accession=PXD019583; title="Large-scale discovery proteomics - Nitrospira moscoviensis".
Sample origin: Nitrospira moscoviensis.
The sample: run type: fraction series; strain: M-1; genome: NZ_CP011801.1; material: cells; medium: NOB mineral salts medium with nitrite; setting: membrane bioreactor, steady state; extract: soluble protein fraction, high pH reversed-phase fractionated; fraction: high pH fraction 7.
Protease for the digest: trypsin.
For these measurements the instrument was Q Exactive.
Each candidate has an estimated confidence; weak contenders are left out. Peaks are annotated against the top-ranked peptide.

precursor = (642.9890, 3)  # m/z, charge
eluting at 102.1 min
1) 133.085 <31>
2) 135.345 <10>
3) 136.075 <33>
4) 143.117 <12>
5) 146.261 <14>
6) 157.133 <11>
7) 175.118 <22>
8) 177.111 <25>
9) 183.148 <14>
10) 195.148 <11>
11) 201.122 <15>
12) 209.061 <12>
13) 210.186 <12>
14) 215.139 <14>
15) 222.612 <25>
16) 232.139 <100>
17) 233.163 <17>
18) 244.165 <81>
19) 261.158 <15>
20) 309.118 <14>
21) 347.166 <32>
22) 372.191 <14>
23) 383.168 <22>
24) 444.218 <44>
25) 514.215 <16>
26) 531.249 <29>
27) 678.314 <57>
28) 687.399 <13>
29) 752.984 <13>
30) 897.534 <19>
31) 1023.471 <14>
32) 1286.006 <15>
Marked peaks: y1 +R (175.12) | y2 +G (232.14) | y3 +N(deam) (347.17) | y4 +P (444.22) | y4²⁺ (222.61) | y5 +S (531.25) | y6 +F (678.31) | b2 +IF (261.16) | b9 (1023.47) | a2 (233.16) | imm Y (136.08)
Match: IFGLENEYGLIFSPN(deam)GR [0.99]
Elemental formula: C89H131N21O27
Calculated monoisotopic mass: 1925.9523 Da
Mass error: -3.7 ppm
Backbone bonds with an ion: 8 of 16
Precursor neutral mass: 1925.945 Da
Residues the ladder does not order: I1-F2, G3-G9